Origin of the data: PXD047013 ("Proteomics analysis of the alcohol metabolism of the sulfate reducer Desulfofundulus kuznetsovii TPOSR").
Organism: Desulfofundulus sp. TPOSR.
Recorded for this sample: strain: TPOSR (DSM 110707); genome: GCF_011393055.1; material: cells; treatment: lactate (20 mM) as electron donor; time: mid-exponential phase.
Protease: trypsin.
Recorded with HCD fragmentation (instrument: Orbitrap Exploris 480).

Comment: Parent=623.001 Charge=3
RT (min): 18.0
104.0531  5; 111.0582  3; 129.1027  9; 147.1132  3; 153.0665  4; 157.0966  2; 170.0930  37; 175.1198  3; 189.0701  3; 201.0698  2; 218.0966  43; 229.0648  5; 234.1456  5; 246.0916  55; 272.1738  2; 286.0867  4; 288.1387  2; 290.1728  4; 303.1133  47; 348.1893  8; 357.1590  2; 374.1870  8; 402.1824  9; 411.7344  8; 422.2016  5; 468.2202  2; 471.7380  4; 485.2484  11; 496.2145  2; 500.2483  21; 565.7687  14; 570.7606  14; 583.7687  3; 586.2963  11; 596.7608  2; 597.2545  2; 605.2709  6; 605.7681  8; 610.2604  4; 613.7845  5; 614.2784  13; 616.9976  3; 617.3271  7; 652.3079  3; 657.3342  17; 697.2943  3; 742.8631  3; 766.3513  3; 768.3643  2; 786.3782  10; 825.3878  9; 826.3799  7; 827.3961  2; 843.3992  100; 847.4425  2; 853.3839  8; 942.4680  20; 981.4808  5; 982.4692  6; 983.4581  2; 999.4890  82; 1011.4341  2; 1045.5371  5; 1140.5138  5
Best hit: ILRPEFSSDKDFTRR (prob. 0.90)
Modified residues: none; Elemental formula: C82H131N25O25; Calculated mass: 1865.9748 Da; Explained intensity: 5%; Cleavages seen: 4 of 14; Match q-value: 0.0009; Measured neutral mass: 1865.981 Da
Matched peaks: 175.12 is y1, 290.17 is y4^2+, 411.73 is y6^2+, 617.00 is parent-18^3+, 617.33 is parent-17^3+, 742.86 is y12^2+, 1045.54 is b9